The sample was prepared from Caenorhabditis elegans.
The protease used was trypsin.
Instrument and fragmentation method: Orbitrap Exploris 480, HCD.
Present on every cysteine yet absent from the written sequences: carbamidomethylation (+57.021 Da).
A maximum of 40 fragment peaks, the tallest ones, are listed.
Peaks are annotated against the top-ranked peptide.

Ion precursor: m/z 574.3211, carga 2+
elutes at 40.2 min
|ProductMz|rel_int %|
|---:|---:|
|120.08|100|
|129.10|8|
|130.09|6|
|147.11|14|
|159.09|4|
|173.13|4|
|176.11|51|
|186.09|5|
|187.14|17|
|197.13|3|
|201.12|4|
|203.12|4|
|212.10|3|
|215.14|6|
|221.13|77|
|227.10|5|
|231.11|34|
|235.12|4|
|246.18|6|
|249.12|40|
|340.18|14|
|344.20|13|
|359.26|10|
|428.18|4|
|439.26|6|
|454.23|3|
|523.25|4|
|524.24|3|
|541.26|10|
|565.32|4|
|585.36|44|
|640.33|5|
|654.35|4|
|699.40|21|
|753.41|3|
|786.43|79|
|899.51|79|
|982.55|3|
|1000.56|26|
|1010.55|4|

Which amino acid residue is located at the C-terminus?
Lysine (K)

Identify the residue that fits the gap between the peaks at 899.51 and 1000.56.
The gap equals 101.05 and corresponds to threonine (T), which has a residue mass of 101.05.

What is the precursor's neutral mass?
From (m/z − 1.00728) × 2 we get 1146.628 Da.

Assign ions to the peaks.
147.11 -> y1+ +K, 246.18 -> y2+ +V, 359.26 -> y3+ +L, 585.36 -> y5+ +PE, 699.40 -> y6+ +N, 786.43 -> y7+ +S, 899.51 -> y8+ +L, 1000.56 -> y9+ +T, 249.12 -> b2+ +FT, 129.10 -> y1-H2O+, 130.09 -> y1-NH3+, 982.55 -> y9-H2O+, 231.11 -> b2-H2O+, 344.20 -> b3-H2O+, 221.13 -> a2+, 565.32 -> precursor-H2O++, 173.13 -> internal LS-CO, 187.14 -> internal TL-CO, 197.13 -> internal TL-H2O, 201.12 -> internal LS, 212.10 -> internal NP, 215.14 -> internal TL, 227.10 -> internal PE, 340.18 -> internal PEL, 428.18 -> internal SNPE, 439.26 -> internal PELV, 454.23 -> internal NPEL, 120.08 -> imm F

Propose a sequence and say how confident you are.
FTLSNPELVK - confident, 99%

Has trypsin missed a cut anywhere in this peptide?
No.